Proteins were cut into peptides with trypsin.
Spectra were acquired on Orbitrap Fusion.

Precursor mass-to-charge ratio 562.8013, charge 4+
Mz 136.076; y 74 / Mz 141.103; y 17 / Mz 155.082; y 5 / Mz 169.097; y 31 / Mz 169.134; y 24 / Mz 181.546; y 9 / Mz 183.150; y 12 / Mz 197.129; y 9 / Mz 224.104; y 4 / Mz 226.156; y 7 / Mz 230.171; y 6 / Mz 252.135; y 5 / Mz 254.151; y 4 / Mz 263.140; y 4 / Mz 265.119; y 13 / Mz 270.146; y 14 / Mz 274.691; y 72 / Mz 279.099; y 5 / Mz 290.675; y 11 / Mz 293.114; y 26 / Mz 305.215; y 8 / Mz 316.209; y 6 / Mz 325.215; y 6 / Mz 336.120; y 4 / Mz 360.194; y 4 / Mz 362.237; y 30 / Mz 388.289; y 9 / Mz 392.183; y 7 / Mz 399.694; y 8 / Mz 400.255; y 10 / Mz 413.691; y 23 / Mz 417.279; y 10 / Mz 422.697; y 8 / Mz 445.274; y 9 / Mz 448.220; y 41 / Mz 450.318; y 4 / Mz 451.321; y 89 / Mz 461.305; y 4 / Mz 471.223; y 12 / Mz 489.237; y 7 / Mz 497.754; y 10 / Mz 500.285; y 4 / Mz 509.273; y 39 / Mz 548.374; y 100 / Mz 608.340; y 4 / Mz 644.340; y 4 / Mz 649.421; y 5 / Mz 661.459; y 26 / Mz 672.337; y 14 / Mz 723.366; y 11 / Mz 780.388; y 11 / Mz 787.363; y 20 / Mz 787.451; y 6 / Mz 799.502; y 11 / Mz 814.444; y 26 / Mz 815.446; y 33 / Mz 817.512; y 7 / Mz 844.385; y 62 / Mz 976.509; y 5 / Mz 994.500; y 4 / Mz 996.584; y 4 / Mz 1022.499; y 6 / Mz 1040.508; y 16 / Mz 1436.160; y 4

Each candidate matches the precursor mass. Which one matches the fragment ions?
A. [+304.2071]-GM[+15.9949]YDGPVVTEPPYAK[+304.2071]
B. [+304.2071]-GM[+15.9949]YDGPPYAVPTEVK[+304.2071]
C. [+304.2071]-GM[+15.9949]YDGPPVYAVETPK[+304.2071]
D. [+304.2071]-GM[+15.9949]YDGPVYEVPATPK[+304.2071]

The answer is D, [+304.2071]-GM[+15.9949]YDGPVYEVPATPK[+304.2071].

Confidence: 99%
Matched peaks:
136.076 imm(Y)
141.103 PA-CO internal
155.082 GP internal
169.097 PA internal
169.134 PV-CO internal
197.129 PV internal
252.135 PAT-H2O internal
254.151 GPV internal
263.140 VY internal
265.119 YE-CO internal
270.146 PAT internal
274.691 y2++
279.099 YD internal
293.114 YE internal
305.215 tag ion
316.209 y3-H2O++
325.215 y3++
336.120 YDG internal
360.194 PVY internal
362.237 b1
392.183 VYE internal
400.255 y5-H2O++
445.274 b2-CH4SO
451.321 y1
489.237 PVYE internal
509.273 b2
548.374 y2
608.340 b3-CH4SO
644.340 a3
649.421 y3
672.337 b3
723.366 b4-CH4SO
780.388 b5-CH4SO
787.363 b4
799.502 y5-H2O
817.512 y5
844.385 b5
976.509 b7-CH4SO
1022.499 b7-H2O
1040.508 b7